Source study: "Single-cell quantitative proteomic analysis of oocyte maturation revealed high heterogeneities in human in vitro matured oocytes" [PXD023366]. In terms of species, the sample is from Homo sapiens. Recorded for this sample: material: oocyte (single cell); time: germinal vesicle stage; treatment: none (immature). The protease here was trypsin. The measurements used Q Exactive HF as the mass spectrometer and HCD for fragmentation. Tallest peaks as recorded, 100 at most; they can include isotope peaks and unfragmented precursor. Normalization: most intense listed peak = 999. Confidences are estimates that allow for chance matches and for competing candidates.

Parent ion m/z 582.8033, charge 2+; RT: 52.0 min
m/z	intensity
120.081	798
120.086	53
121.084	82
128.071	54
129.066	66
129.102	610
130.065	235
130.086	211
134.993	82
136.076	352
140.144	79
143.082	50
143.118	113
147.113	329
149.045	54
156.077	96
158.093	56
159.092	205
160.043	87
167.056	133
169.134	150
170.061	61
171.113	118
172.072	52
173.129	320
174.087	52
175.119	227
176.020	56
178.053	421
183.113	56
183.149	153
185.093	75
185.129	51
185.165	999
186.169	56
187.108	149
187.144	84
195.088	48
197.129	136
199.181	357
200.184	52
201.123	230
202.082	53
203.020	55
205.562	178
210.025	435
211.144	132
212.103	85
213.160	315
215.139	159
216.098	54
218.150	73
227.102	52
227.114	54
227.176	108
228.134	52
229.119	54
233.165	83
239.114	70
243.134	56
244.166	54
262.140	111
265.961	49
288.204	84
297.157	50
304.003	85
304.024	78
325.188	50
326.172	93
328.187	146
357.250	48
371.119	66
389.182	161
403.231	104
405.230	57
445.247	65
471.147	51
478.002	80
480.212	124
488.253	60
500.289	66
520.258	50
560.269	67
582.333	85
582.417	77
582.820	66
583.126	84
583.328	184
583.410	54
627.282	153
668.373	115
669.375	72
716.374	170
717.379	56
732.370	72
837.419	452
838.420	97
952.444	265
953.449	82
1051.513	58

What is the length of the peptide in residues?
10 amino acid residues.

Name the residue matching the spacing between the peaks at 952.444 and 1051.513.
The observed gap, 99.069, agrees with the residue mass of valine (V), 99.068.

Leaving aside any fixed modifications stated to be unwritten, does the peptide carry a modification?
Modifications to report: none.

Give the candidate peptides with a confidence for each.
- LVDPLFSMKD 99%

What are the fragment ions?
262.140 [y2], 480.212 [y4], 627.282 [y5], 837.419 [y7], 952.444 [y8], 1051.513 [y9], 213.160 [b2], 328.187 [b3], 185.165 [a2], 326.172 [internal-DPL], 445.247 [internal-PLFS], 120.081 [imm. F], 121.084 [imm. F 13C], 186.169 [a2 13C], 838.420 [y7 13C], 953.449 [y8 13C]

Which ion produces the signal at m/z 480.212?
You are looking at y4 at m/z 480.212, which corresponds to the last 4 residues (SMKD), charge 1+.

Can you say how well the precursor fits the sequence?
The error is +2.1 ppm, given a calculated m/z of 582.8021.